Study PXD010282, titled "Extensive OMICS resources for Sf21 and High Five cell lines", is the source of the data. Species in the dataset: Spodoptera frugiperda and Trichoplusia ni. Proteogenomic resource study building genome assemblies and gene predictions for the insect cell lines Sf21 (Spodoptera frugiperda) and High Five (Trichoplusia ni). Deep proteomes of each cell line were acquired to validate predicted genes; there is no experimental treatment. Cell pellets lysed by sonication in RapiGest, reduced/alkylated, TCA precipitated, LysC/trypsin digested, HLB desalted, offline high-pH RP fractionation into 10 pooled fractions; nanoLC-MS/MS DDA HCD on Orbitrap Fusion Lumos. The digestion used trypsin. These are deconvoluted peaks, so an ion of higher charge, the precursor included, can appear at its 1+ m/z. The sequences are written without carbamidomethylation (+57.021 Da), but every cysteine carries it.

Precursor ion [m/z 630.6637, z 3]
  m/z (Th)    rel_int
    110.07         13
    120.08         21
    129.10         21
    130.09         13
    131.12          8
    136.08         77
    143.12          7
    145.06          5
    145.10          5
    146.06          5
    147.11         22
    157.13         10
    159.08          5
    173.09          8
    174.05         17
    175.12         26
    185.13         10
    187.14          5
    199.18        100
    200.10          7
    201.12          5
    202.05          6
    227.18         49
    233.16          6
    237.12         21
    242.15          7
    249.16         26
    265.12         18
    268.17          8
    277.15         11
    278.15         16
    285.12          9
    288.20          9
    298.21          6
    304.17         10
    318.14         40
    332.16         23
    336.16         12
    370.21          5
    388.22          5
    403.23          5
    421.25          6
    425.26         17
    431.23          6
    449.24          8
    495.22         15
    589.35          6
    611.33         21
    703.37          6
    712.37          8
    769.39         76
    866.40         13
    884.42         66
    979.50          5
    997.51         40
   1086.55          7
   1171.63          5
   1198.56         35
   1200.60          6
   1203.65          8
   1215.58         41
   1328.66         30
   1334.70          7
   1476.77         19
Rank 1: ILATYIW(diox)IDGTGEHLR
Estimated probability: 0.90
PTMs: dioxidation on W7
Chemical formula: C86H132N22O26
Error: +0.5 ppm
Bonds covered: 12 of 15
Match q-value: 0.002
Observed mass: 1888.969 Da
Peak assignments: 175.12 (y1) | 288.20 (y2) | 425.26 (y3) | 611.33 (y5) | 712.37 (y6) | 769.39 (y7) | 884.42 (y8) | 997.51 (y9) | 1215.58 (y10) | 1328.66 (y11) | 227.18 (b2) | 298.21 (b3) | 979.50 (y9-H2O) | 1198.56 (y10-NH3) | 199.18 (a2) | 145.10 (int(AT-CO)) | 157.13 (int(LA-CO)) | 159.08 (int(GT)) | 173.09 (int(AT)) | 185.13 (int(LA)) | 237.12 (int(TY-CO)) | 249.16 (int(YI-CO)) | 265.12 (int(TY)) | 277.15 (int(YI)) | 304.17 (int(IW(diox)-CO)) | 318.14 (int(ATY-H2O)) | 332.16 (int(IW(diox))) | 336.16 (int(ATY)) | 449.24 (int(LATY)) | 495.22 (int(YIW(diox))) | 110.07 (immonium H) | 136.08 (immonium Y)